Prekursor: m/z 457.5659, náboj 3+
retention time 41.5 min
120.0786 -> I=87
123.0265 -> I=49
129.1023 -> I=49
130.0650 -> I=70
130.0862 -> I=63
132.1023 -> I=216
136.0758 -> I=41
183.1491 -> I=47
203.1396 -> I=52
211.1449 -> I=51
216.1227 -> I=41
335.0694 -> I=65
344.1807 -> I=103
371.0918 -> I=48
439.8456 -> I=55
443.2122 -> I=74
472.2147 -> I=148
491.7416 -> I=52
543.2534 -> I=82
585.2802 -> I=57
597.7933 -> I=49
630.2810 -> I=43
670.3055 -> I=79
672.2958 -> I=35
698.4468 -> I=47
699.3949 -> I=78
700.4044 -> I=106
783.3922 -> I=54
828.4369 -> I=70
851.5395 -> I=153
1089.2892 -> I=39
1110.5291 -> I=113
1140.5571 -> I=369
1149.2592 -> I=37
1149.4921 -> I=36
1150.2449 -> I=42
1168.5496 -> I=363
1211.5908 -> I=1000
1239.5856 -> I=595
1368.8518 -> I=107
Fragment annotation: 132.1023 -> y1 +L, 203.1396 -> y2 +A, 699.3949 -> y6, 828.4369 -> y7 +E, 472.2147 -> b4, 543.2534 -> b5 +A, 672.2958 -> b6 +E, 443.2122 -> b8²⁺ +GR, 491.7416 -> b9²⁺ +P, 1168.5496 -> b10 +W, 1239.5856 -> b11 +A, 1140.5571 -> a10, 1211.5908 -> a11
Ranking: {"REEGAEGRPWAL": "very strong, 99%"}
Molecular formula: C59H91N19O19
Calculated mass: 1369.6739 Da
Precursor neutral mass: 1369.676 Da

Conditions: Taxonomy: Homo sapiens. Protease treatment was omitted before the peptides were measured.